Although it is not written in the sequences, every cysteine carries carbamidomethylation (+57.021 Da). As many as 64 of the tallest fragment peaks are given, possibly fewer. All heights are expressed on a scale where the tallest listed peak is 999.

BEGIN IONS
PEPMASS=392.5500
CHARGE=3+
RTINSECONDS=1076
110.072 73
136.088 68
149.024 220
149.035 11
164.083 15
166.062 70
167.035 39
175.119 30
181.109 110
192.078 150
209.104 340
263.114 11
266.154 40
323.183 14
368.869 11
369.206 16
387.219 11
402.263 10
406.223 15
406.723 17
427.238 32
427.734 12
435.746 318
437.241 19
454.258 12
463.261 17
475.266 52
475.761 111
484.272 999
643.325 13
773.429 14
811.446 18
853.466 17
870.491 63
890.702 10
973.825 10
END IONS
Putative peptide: AHPPLEERAR
Reliability: confident, 99%
Theoretical neutral mass: 1174.6207 Da
Error: +6.3 ppm
Source protein: Protein N-terminal asparagine amidohydrolase (NTAN1, Q96AB6)
Position in protein: 22-31
Residues the ladder does not order: L5-E6, R8-A9
Matched peaks: 110.072 (Imm-H), 175.119 (y1), 181.109 (a2), 209.104 (b2), 266.154 (y4(2+)), 323.183 (y8(3+)), 368.869 (y9(3+)), 387.219 (y6(2+)), 402.263 (y3), 427.238 (y7-NH3(2+)), 435.746 (y7(2+)), 437.241 (int(PPLE)), 475.266 (y8-H2O(2+)), 475.761 (y8-NH3(2+)), 484.272 (y8(2+)), 643.325 (y5-NH3), 773.429 (y6), 853.466 (y7-NH3), 870.491 (y7)

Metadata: This sample is of Homo sapiens origin. Digested with trypsin. Precursor fragmentation: HCD.